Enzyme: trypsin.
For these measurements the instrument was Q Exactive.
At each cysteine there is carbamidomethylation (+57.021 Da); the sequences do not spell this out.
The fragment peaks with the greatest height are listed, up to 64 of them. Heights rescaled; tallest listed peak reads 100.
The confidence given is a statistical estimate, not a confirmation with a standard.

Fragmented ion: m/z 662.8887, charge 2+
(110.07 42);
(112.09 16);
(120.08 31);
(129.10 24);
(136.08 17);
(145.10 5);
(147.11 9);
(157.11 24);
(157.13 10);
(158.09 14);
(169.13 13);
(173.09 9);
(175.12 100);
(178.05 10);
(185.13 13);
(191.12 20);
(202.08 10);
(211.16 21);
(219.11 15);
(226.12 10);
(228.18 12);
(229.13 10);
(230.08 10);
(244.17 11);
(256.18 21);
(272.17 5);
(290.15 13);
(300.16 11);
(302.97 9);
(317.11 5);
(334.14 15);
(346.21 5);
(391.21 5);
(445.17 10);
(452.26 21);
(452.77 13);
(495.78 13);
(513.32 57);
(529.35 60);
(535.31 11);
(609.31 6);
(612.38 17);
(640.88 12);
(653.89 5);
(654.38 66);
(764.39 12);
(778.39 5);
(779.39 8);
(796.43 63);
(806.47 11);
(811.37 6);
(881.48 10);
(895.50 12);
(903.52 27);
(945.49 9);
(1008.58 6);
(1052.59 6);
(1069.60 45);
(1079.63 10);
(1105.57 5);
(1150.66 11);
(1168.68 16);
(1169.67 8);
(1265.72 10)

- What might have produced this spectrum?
  RVPVTQDVLAAR - confident, 99%

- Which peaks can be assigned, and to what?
  175.12,y1
529.35,y5
1069.60,y10
535.31,y10^2
1168.68,y11
256.18,b2
796.43,b7
895.50,b8
1008.58,b9
1079.63,b10
1150.66,b11
157.11,y1-18
158.09,y1-17
229.13,y2-17
1052.59,y10-17
228.18,a2
653.89,precursor-18^2
654.38,precursor-17^2
157.13,int LA-28
185.13,int LA
112.09,immonium R-17

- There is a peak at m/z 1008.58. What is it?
  Peak m/z 1008.58 -> b9: the first 9 residues (RVPVTQDVL), charge 1+.

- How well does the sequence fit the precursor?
  Error in ppm: +0.4 (calculated m/z 662.8884).

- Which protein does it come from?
  Acyl-CoA synthetase, long-chain fatty acid:CoA ligase (FRAAL3553, Q0RJW4), residues 160 to 171.